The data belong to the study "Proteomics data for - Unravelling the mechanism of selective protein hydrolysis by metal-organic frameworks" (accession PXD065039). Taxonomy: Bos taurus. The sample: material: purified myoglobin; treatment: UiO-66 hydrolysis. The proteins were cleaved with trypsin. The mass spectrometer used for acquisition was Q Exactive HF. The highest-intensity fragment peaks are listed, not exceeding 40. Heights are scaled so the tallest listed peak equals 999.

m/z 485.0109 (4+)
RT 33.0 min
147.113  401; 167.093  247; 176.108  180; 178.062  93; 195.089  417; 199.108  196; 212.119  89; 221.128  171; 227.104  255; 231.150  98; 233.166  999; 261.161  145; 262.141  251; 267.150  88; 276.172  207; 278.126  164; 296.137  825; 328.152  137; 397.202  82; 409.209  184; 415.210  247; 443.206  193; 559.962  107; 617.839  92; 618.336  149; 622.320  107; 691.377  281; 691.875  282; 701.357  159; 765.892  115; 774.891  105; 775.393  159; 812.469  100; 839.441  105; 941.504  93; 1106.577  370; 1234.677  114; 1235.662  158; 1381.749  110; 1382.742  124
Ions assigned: y(1)+ +K 147.113; y(6)+ 812.469; y(7)+ +E 941.504; y(11)+ 1381.749; y(11)++ 691.377; b(2)+ +LF 261.161; y(2)-H2O+ 276.172; b(11)-H2O+ 1235.662; b(11)-H2O++ 618.336; a(2)+ 233.166; internal TGH-H2O 278.126; internal TGH 296.137; internal PET 328.152; internal FTGH 443.206; y(11)++ iso1 691.875; y(11)+ iso1 1382.742
Peptide call: LFTGHPETLEKFDKFK [90%]
Molecular formula: C92H137N21O25
Monoisotopic mass: 1936.0094 Da
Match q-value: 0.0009